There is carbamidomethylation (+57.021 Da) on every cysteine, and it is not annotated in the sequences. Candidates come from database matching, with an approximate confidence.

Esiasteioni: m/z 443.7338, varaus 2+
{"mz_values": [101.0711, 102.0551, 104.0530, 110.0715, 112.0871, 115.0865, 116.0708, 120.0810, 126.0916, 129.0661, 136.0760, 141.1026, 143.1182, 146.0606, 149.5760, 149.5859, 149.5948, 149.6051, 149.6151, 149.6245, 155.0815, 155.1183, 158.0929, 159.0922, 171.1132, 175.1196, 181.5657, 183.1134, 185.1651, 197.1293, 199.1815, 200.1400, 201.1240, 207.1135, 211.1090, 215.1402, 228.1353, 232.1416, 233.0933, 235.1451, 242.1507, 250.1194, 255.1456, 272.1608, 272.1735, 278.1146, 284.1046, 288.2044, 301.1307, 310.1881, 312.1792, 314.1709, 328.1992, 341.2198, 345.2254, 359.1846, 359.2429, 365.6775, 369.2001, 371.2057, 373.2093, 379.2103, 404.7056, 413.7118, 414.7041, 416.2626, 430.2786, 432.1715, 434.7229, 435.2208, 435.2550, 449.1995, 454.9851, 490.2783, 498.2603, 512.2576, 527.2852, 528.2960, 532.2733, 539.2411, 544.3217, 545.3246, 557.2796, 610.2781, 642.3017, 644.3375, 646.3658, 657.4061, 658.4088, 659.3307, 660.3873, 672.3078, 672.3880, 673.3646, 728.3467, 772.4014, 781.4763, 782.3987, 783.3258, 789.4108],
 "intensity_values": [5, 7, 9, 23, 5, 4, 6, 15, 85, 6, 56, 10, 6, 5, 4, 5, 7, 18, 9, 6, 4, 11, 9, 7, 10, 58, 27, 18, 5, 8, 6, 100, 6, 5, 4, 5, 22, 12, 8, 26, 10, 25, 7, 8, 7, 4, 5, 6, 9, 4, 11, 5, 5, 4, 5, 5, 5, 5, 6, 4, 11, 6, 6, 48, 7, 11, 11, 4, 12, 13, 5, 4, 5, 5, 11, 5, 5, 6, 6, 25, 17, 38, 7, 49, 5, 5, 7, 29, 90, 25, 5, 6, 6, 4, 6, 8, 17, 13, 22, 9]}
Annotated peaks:
112.0871	imm. R-17
158.0929	y1-17
175.1196	y1
200.1400	a2
211.1090	b2-17
228.1353	b2
255.1456	y2-17
272.1735	y2
434.7229	precursor-18^2
435.2208	precursor-17^2
642.3017	y5-17
659.3307	y5
Top hit: NINCLPR (90%)
Elemental formula: C36H63N13O11S
Error: +4.5 ppm
Share of listed intensity explained: 20%
From protein: Protein NUD1 (NUD1, P32336)
Protein's organism: Saccharomyces cerevisiae
Neutral mass: 885.453 Da

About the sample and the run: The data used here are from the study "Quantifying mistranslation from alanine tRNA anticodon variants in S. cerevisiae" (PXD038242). Biological source: Saccharomyces cerevisiae. The sample: material: cells; medium: medium lacking leucine and uracil. The protease used was trypsin. MS/MS on Orbitrap Eclipse, fragmentation by HCD.